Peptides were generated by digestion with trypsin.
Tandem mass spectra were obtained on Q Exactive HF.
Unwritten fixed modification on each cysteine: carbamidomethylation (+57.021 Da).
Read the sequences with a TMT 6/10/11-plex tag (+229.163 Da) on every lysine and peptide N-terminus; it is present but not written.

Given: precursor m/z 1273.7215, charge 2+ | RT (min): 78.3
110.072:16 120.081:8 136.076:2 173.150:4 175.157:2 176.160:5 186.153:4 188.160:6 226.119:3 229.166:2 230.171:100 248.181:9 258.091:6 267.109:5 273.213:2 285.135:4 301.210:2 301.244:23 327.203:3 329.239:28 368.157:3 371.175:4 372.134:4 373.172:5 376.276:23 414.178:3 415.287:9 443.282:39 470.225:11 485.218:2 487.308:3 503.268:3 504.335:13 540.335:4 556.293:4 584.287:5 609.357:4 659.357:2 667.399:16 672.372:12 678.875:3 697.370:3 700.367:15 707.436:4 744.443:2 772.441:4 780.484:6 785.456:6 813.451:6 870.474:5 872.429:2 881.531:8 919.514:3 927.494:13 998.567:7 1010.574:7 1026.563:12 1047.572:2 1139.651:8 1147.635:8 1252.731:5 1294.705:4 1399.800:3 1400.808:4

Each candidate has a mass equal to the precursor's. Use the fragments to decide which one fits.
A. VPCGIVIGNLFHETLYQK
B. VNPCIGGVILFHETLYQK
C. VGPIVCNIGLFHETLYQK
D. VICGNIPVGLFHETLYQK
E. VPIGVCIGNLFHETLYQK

Option B: VNPCIGGVILFHETLYQK. The b and y ion matches total 12 for A, 19 for B, 12 for C, 12 for D and 12 for E.

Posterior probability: 0.99
Interpreted peaks:
376.276  y1
504.335  y2
667.399  y3
780.484  y4
881.531  y5
1010.574  y6
1147.635  y7
1294.705  y8
329.239  b1
443.282  b2
540.335  b3
700.367  b4
813.451  b5
870.474  b6
927.494  b7
1026.563  b8
1139.651  b9
1252.731  b10
1399.800  b11
487.308  y2-NH3
301.244  a1
415.287  a2
672.372  a4
785.456  a5
998.567  a8
258.091  internal PC
267.109  internal HE
285.135  internal FH
327.203  internal IGGV
368.157  internal HET
371.175  internal PCI
372.134  internal NPC
414.178  internal FHE
485.218  internal NPCI
584.287  internal PCIGGV
110.072  immonium H
120.081  immonium F
136.076  immonium Y
230.171  cleaved tag
1400.808  b11 iso1